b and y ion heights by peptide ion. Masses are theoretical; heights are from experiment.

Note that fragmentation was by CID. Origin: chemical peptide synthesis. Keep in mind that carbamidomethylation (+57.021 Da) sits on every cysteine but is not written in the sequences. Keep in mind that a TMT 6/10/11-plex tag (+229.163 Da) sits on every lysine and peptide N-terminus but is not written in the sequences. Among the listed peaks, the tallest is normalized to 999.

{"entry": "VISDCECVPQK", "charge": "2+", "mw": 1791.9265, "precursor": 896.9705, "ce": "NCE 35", "mz_array": [329.239, 376.276, 442.323, 504.334, 529.355, 601.387, 644.382, 700.456, 804.412, 860.486, 933.455, 989.529, 1093.486, 1149.559, 1192.554, 1264.586, 1351.618, 1417.665, 1464.702], "intensity_array": [130, 180, 110, 30, 50, 999, 450, 80, 40, 90, 90, 40, 210, 300, 460, 50, 150, 40, 130], "annotation": ["b(1)", "y(1)", "b(2)", "y(2)", "b(3)", "y(3)", "b(4)", "y(4)", "b(5)", "y(5)", "b(6)", "y(6)", "b(7)", "y(7)", "b(8)", "y(8)", "y(9)", "b(10)", "y(10)"]}

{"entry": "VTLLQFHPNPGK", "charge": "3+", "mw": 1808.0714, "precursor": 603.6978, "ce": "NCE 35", "mz_array": [265.679, 322.700, 329.239, 371.226, 376.276, 430.286, 433.297, 439.756, 513.290, 530.350, 534.824, 543.370, 577.319, 583.350, 633.861, 640.372, 644.393, 656.454, 688.898, 690.404, 740.927, 741.446, 784.513, 878.505, 931.581, 1025.573, 1068.640], "intensity_array": [40, 10, 60, 110, 80, 50, 60, 30, 40, 789, 230, 100, 10, 60, 20, 310, 90, 100, 10, 20, 90, 999, 330, 20, 490, 10, 170], "annotation": ["y(3)^2", "y(4)^2", "b(1)", "y(5)^2", "y(1)", "b(2)", "y(2)", "y(6)^2", "y(7)^2", "y(3)", "b(7)^2", "b(3)", "y(8)^2", "b(8)^2", "y(9)^2", "b(9)^2", "y(4)", "b(4)", "b(10)^2", "y(10)^2", "y(11)^2", "y(5)", "b(5)", "y(6)", "b(6)", "y(7)", "b(7)"]}

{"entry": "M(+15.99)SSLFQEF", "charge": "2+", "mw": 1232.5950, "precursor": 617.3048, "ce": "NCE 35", "mz_array": [295.129, 377.206, 423.187, 464.238, 551.270, 570.256, 664.354, 683.340, 811.422, 939.481, 1068.523], "intensity_array": [217, 87, 304, 43, 217, 217, 695, 43, 999, 869, 130], "annotation": ["y(2)", "b(1)", "y(3)", "b(2)", "b(3)", "y(4)", "b(4)", "y(5)", "b(5)", "b(6)", "b(7)"]}